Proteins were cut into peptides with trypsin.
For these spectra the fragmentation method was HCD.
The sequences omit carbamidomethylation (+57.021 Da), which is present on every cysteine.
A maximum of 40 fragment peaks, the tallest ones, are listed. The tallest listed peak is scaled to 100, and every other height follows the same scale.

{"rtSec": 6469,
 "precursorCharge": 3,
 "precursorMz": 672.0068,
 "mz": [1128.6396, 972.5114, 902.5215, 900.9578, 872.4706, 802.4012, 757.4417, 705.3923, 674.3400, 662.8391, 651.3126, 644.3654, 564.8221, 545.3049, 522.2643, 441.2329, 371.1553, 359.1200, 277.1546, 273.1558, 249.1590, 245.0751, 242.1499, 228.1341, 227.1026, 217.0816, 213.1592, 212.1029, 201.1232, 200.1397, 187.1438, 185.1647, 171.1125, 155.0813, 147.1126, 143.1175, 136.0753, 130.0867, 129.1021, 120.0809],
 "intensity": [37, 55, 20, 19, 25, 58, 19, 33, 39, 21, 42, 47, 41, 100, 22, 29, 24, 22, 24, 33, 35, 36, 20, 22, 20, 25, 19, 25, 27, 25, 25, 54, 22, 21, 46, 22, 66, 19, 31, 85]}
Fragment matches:
y5 545.3049
y5++ 273.1558
y7 802.4012
y9 972.5114
b2 245.0751
b3 359.1200
a2 217.0816
Matches:
1) DENLTLENLGIQEPSSVR	high, 90%
PTMs: none; Mass error: -1.4 ppm; Intensity explained: 24%; Cleavages seen: 5 of 17; Observed mass: 2012.999 Da